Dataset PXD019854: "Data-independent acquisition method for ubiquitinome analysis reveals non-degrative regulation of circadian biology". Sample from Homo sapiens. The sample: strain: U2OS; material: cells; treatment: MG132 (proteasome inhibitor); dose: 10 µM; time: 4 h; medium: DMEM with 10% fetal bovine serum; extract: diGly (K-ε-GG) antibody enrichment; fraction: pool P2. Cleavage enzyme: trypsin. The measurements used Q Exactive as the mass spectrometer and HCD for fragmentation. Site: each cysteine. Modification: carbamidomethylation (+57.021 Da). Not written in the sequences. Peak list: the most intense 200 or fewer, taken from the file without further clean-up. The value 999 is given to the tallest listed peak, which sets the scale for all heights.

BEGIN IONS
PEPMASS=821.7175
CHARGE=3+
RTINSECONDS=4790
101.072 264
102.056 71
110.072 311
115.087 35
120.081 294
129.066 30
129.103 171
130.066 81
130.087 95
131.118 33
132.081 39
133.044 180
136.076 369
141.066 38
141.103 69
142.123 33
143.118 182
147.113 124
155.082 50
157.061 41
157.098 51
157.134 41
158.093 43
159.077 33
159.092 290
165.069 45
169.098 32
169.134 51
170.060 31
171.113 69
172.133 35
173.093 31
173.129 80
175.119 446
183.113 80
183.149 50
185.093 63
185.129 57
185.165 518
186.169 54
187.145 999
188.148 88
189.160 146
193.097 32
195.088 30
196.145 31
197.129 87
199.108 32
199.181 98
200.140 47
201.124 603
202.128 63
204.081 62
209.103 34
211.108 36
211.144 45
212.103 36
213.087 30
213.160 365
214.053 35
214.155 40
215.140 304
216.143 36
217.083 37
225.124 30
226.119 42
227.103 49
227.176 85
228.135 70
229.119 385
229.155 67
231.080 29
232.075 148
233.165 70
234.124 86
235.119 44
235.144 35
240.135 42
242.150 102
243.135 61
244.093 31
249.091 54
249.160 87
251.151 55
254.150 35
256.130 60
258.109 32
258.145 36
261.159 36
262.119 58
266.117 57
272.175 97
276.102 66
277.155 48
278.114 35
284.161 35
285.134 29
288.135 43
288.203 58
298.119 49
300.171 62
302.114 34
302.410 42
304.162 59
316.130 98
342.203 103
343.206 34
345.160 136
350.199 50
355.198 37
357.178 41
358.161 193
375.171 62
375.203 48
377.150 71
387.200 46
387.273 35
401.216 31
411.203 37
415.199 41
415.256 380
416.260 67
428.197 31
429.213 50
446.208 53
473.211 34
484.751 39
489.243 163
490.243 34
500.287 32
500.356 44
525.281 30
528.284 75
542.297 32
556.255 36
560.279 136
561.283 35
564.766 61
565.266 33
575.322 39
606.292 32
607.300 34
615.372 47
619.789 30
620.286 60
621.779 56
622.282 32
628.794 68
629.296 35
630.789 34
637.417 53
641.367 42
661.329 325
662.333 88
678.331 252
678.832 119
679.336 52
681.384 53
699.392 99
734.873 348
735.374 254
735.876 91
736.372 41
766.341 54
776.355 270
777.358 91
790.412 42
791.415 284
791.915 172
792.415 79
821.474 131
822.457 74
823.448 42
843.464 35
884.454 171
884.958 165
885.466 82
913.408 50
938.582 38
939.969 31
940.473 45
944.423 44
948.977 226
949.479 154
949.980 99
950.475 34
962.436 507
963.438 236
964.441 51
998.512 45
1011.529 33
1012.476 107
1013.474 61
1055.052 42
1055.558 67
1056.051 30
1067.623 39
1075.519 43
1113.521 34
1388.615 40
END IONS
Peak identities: 175.119 [y(1) +R], 304.162 [y(2) +E], 489.243 [y(4) +GQ], 560.279 [y(5) +A], 661.329 [y(6) +T], 776.355 [y(7) +D], 962.436 [y(8) +W], 1075.519 [y(9) +I], 229.119 [b(2) +DL], 358.161 [b(3) +E], 766.341 [b(7)], 913.408 [b(8) +F], 1012.476 [b(9) +V], 1113.521 [b(10) +T], 630.789 [b(11)^2 +M(ox)], 1388.615 [b(12) +Q], 158.093 [y(1)-NH3], 415.199 [y(3)-NH3], 944.423 [y(8)-H2O], 473.211 [y(8)-NH3^2], 211.108 [b(2)-H2O], 621.779 [b(11)-H2O^2], 201.124 [a(2)], 342.203 [int LEV], 377.150 [int TM(ox)Q], 101.072 [Q immonium], 102.056 [E immonium], 110.072 [H immonium], 120.081 [F immonium], 159.092 [W immonium], 202.128 [a(2) 13C], 343.206 [int LEV 13C], 490.243 [y(4) 13C], 561.283 [y(5) 13C], 622.282 [b(11)-H2O^2 13C], 662.333 [y(6) 13C], 777.358 [y(7) 13C], 963.438 [y(8) 13C], 964.441 [y(8) 13C2], 1013.474 [b(9) 13C]
Ranked matches:
* DLEVDGHFVTM(ox)QIWDTAGQER [confident]
PTMs: oxidation on M11; Calculated mass: 2462.1172 Da; Protein match: Ras-related protein Rab-9A (RAB9A, P51151); Organism: Homo sapiens; Observed mass: 2462.131 Da; Residues whose order the peaks leave open: D1-L2, V4-H7, G18-Q19